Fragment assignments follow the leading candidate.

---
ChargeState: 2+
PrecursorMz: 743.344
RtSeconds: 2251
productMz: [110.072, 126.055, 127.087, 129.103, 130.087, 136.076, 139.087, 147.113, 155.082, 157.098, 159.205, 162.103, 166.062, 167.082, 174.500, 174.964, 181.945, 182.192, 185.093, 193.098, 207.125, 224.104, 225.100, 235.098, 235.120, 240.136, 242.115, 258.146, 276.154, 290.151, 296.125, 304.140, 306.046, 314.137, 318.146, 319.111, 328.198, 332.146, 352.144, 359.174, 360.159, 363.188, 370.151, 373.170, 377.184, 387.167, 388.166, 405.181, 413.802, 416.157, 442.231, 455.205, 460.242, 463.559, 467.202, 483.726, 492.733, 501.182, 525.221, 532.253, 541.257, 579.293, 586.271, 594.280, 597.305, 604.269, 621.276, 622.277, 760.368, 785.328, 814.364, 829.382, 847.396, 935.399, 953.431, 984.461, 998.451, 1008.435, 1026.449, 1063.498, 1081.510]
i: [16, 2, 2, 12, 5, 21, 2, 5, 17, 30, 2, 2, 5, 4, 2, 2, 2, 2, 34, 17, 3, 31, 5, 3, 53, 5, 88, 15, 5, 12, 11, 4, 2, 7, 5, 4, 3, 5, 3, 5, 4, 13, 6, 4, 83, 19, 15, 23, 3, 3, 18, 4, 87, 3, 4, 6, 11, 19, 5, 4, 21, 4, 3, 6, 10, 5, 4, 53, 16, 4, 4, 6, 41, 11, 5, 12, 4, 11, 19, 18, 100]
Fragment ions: 147.113 (y1+ +K); 276.154 (y2+ +E); 363.188 (y3+ +S); 460.242 (y4+ +P); 597.305 (y5+ +H); 760.368 (y6+ +Y); 847.396 (y7+ +S); 984.461 (y8+ +H); 492.733 (y8++); 1081.510 (y9+ +P); 541.257 (y9++); 185.093 (b2+ +SP); 242.115 (b3+ +G); 405.181 (b4+ +Y); 1026.449 (b9+); 129.103 (y1-H2O+); 130.087 (y1-NH3+); 258.146 (y2-H2O+); 442.231 (y4-H2O+); 579.293 (y5-H2O+); 829.382 (y7-H2O+); 483.726 (y8-H2O++); 1063.498 (y9-H2O+); 532.253 (y9-H2O++); 167.082 (b2-H2O+); 224.104 (b3-H2O+); 387.167 (b4-H2O+); 621.276 (b6-H2O+); 1008.435 (b9-H2O+); 157.098 (a2+); 377.184 (a4+); 998.451 (a9+); 127.087 (internal PG-CO); 155.082 (internal PG); 207.125 (internal PH-CO); 225.100 (internal HS); 235.120 (internal PH); 296.125 (internal PSE-H2O); 314.137 (internal PSE); 318.146 (internal PGY); 370.151 (internal HSY-H2O); 388.166 (internal HSY); 455.205 (internal GYPH); 525.221 (internal HSYH); 622.277 (internal PHSYH); 110.072 (imm. H); 136.076 (imm. Y)
Likeliest peptide: SPGYPHSYHPSEK (secure, 99%)
Modifications: none
Chemical formula: C67H92N18O21
Matched intensity: 86%
Bonds covered: 11 of 12
Organism: Homo sapiens
Measured neutral mass: 1484.673 Da
Residues the ladder does not order: S1-P2

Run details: The analysed material came from Homo sapiens. Fragmentation used: HCD.